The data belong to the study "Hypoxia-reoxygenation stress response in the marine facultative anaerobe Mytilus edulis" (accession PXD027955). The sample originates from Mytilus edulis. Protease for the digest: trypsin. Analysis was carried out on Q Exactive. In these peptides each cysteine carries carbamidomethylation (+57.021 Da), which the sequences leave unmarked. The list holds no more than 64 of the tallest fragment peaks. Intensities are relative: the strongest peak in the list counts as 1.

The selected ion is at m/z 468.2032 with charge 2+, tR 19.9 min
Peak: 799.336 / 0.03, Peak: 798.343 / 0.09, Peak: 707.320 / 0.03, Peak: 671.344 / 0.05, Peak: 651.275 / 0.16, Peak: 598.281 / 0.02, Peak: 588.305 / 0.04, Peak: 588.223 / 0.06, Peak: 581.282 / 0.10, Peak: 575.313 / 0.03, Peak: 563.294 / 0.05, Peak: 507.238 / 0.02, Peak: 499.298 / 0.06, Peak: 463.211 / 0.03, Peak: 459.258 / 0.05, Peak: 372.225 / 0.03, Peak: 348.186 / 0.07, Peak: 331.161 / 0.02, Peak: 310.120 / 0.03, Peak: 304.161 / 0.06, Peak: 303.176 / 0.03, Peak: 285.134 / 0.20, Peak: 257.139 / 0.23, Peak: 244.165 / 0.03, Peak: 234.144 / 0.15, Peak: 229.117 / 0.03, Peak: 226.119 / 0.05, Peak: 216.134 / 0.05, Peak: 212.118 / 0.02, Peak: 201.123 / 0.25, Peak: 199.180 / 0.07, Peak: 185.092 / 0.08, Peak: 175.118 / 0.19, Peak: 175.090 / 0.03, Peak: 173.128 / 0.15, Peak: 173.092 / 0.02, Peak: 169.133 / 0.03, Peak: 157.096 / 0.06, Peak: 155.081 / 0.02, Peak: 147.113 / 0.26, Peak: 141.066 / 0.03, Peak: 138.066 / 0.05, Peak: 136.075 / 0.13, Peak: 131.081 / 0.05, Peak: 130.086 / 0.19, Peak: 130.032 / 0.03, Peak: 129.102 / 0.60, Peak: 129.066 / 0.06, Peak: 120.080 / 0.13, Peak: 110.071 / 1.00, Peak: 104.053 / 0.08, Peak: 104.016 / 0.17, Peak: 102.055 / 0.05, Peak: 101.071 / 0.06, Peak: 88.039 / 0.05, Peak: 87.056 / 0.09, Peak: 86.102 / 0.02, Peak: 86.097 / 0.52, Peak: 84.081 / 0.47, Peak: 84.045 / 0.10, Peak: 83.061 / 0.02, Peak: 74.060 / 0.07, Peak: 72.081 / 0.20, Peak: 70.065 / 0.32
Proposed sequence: HFGMDNSK (0.99)
Elemental formula: C39H58N12O13S
Calculated monoisotopic mass: 934.3967 Da
Mass error: -5.2 ppm
Share of listed intensity explained: 53%
Cleavages seen: 6 of 7
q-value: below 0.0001
Organism: Mytilus edulis
Fragment ions: 110.07 imm. H, 129.10 y1-H2O, 84.08 imm. K-NH3, 147.11 y1, 257.14 a2, 285.13 b2, 130.09 y1-NH3, 651.28 y6, 234.14 y2, 120.08 imm. F, 798.34 y7, 87.06 imm. N, 104.05 imm. M, 348.19 y3, 588.22 b5, 216.13 y2-H2O, 88.04 imm. D, 463.21 y4, 331.16 y3-NH3